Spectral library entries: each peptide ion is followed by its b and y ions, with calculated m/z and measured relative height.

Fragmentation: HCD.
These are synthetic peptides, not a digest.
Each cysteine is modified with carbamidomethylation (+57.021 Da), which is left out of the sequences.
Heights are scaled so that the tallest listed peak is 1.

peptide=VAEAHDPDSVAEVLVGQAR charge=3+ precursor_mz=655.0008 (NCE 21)
431.236; 1.000 y4 / 611.273; 0.907 b12++ / 660.807; 0.896 b13++ / 530.305; 0.851 y5 / 643.389; 0.675 y6 / 717.349; 0.455 b14++ / 742.457; 0.185 y7 / 1221.538; 0.174 b12
546.751; 0.172 b11++ / 374.215; 0.149 y3 / 766.883; 0.145 b15++ / 871.500; 0.118 y8 / 511.233; 0.104 b10++ / 942.537; 0.093 y9 / 1320.607; 0.080 b13 / 922.390; 0.080 b9
1092.496; 0.075 b11 / 322.198; 0.054 y6++ / 175.119; 0.047 y1 / 371.732; 0.046 y7++ / 461.699; 0.045 b9++ / 246.156; 0.044 y2 / 300.155; 0.036 b3 / 796.905; 0.032 y15++
371.193; 0.032 b4 / 623.278; 0.024 b6 / 795.394; 0.024 b16++ / 832.424; 0.023 y16++ / 171.113; 0.021 b2 / 471.772; 0.020 y9++

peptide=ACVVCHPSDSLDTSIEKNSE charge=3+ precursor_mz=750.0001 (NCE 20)
1008.963; 1.000 y18++ / 232.075; 0.945 b2 / 606.273; 0.739 y5 / 959.428; 0.570 y17++ / 719.357; 0.533 y6 / 671.282; 0.527 b12++ / 721.806; 0.519 b13++ / 806.389; 0.509 y7
331.143; 0.415 b3 / 1022.464; 0.362 y9 / 907.437; 0.305 y8 / 148.060; 0.289 y1 / 1050.970; 0.248 b19++ / 477.230; 0.231 y4 / 235.092; 0.229 y2 / 1007.454; 0.220 b18++
909.894; 0.215 y16++ / 765.322; 0.169 b14++ / 557.226; 0.168 b10++ / 950.432; 0.144 b17++ / 727.301; 0.127 b6 / 613.768; 0.121 b11++ / 430.212; 0.118 b4 / 454.222; 0.116 y8++
886.385; 0.111 b16++ / 1113.445; 0.106 b10 / 761.349; 0.094 y14++ / 1341.556; 0.090 b12 / 1226.529; 0.080 b11 / 829.879; 0.079 y15++ / 349.135; 0.064 y3 / 821.864; 0.061 b15++
590.242; 0.056 b5 / 360.182; 0.053 y6++ / 1026.413; 0.052 b9 / 568.278; 0.048 y10++ / 911.386; 0.048 b8 / 511.735; 0.047 y9++ / 513.710; 0.043 b9++ / 403.698; 0.030 y7++
1521.692; 0.025 y14 / 1442.604; 0.023 b13 / 1529.636; 0.023 b14 / 1088.978; 0.019 y19++ / 1135.548; 0.018 y10 / 1222.580; 0.017 y11 / 1642.720; 0.016 b15 / 611.794; 0.012 y11++
364.154; 0.010 b6++ / 456.197; 0.010 b8++ / 1771.763; 0.009 b16

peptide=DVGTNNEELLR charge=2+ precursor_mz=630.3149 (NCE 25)
1045.527; 1.000 y9 / 523.267; 0.630 y9++ / 215.103; 0.595 b2 / 887.458; 0.512 y7 / 773.415; 0.309 y6 / 175.119; 0.307 y1 / 530.330; 0.277 y4 / 288.203; 0.231 y2
659.372; 0.218 y5 / 272.124; 0.200 b3 / 401.287; 0.191 y3 / 373.172; 0.184 b4 / 988.506; 0.168 y8 / 444.233; 0.142 y7++ / 494.757; 0.136 y8++ / 572.801; 0.085 y10++
487.215; 0.039 b5 / 601.258; 0.027 b6 / 730.300; 0.023 b7 / 859.343; 0.016 b8 / 1085.511; 0.016 b10 / 972.427; 0.015 b9 / 387.211; 0.010 y6++